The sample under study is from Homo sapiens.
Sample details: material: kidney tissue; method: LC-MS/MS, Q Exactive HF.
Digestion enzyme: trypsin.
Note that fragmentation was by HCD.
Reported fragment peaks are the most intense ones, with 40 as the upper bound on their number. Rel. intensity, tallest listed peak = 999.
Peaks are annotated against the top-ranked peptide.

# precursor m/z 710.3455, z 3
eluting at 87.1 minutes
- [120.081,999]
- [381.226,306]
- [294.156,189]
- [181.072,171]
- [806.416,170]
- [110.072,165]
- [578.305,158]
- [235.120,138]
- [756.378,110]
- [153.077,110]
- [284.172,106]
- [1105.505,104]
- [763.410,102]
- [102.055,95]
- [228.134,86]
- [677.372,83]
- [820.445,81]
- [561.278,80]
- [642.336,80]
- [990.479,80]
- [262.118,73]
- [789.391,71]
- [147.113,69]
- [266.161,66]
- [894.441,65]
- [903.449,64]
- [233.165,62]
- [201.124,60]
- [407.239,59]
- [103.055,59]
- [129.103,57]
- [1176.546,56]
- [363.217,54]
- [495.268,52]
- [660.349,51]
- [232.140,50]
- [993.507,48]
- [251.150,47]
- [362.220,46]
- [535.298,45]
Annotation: Imm-E = 102.055, Imm-H = 110.072, Imm-F = 120.081, y1-H2O = 129.103, y1 = 147.113, a1 = 153.077, b1 = 181.072, internal LN = 228.134, internal PH = 235.120, internal FN = 262.118, a2 = 266.161, y2 = 284.172, b2 = 294.156, y3-H2O = 363.217, y3 = 381.226, b3 = 407.239, y4 = 495.268, b5-NH3 = 561.278, b5 = 578.305, y5 = 642.336, b6-NH3 = 660.349, b6 = 677.372, y6 = 756.378, b7-NH3 = 789.391, b7 = 806.416, y7 = 903.449, y8 = 990.479, y9 = 1105.505, y10 = 1176.546
Call: (carb)-HLLNGVEFADSFNFNPHK
ID confidence: very high, 99%
Other candidates: nothing close
Theoretical neutral mass: 2128.0126 Da | Precursor mass error: +1.0 ppm | Cleavages seen: 16 of 17 | Source protein: Aromatic-L-amino-acid decarboxylase (DDC, P20711) | Organism: Homo sapiens | Observed mass: 2128.015 Da | Residues whose order the peaks leave open: N4-G5